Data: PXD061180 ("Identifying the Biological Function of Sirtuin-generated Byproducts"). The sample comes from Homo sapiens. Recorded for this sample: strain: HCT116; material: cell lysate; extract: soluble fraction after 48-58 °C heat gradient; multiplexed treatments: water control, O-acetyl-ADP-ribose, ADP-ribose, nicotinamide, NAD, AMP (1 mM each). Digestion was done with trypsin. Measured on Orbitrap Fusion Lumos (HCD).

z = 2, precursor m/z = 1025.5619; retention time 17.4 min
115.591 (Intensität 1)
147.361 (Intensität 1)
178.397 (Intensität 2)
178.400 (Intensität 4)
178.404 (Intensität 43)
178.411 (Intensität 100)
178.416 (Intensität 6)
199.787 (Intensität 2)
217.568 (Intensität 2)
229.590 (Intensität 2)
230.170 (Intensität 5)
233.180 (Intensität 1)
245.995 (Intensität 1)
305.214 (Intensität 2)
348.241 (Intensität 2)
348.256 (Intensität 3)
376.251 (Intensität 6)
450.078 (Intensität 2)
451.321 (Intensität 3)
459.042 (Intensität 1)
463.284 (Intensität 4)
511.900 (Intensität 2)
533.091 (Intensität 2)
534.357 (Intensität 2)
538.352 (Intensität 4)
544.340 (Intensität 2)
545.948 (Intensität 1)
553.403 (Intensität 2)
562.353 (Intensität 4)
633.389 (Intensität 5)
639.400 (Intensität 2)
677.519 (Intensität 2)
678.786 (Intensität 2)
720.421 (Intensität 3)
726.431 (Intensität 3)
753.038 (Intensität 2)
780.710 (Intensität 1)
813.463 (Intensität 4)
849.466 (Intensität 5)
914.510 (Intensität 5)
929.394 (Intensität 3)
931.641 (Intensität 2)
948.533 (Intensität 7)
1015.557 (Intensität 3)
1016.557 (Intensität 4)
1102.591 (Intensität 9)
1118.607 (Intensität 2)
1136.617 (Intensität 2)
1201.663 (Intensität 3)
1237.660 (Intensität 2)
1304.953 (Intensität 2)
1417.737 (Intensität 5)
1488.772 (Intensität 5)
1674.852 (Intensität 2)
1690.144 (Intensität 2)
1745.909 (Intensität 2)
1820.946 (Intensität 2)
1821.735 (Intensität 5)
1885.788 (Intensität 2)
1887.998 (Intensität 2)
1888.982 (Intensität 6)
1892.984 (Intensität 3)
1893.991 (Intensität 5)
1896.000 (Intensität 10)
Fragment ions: 305.214 is intact tag, 348.256 is a1, 376.251 is b1, 451.321 is y1, 463.284 is b2, 534.357 is a3, 538.352 is y2, 544.340 is b3-H2O, 562.353 is b3, 633.389 is b4, 639.400 is y3, 720.421 is b5, 726.431 is y4, 813.463 is y5, 849.466 is b6, 914.510 is y6, 948.533 is b7, 1015.557 is y7, 1016.557 is precursor-H2O^2, 1102.591 is y8, 1118.607 is b9-H2O, 1136.617 is b9, 1201.663 is y9, 1237.660 is b10, 1417.737 is y11, 1488.772 is y12
Sequence: (tmtpro)-ASVASEVSTTSSTSK(tmtpro), probability 0.99
Mods: a TMTpro tag on the N-terminus and a TMTpro tag on K15
Theoretical neutral mass: 2049.1087 Da
Protein match: Centrosomal protein of 170 kDa (CEP170, Q5SW79)
Location: 1122-1136
Observed mass: 2049.109 Da
Residues the ladder does not order: none